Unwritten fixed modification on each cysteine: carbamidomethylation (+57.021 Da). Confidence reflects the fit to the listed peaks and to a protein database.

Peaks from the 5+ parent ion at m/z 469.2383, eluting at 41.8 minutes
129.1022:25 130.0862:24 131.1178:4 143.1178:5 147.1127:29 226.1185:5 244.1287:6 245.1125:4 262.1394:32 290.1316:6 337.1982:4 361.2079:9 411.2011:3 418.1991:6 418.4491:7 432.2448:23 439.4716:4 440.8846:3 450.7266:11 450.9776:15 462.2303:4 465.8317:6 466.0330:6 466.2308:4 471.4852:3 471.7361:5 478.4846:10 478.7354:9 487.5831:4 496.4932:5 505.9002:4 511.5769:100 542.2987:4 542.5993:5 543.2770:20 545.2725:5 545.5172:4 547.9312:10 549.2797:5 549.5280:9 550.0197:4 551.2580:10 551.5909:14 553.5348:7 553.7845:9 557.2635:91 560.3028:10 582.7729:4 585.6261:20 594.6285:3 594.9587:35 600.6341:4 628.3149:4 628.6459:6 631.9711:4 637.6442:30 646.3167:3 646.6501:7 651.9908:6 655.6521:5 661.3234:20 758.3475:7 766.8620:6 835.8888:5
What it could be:
#1 MWQRYARGDRPDHIQAVDK, 0.99
PTMs: none
Monoisotopic mass: 2341.1498 Da
Mass error: +2.3 ppm
Intensity explained: 67%
Protein match: protein O-GlcNAc transferase (LOC113498372, A0A7E5W1N0)
Position in protein: 1045-1063
Observed mass: 2341.155 Da
Fragment assignments: y1 = 147.11, y2 = 262.14, y3 = 361.21, y4 = 432.24, y5 = 560.30, y6^2+ = 337.20, b9^2+ = 582.77, b10^3+ = 440.88, b12^2+ = 766.86, b12^3+ = 511.58, b13^3+ = 557.26, b14^3+ = 594.96, b15^3+ = 637.64, b16^3+ = 661.32, y1-H2O = 129.10, y1-NH3 = 130.09, y2-H2O = 244.13, y2-NH3 = 245.11, y5-H2O = 542.30, y5-NH3 = 543.28, b12-NH3^2+ = 758.35, a2 = 290.13, prec-NH3^5+ = 465.83, prec-NH3^5+ isotope = 466.03, prec-NH3^5+ 2nd isotope = 466.23

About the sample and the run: This one is from Trichoplusia ni. Conditions of this sample: strain: High Five cells; material: purified recombinant human UBR4/KCMF1/CALM1 complex with copurified insect proteins; extract: HisTrap affinity and size-exclusion purification. Enzymatic digestion was performed using trypsin. Measured on Orbitrap Exploris 480 (HCD).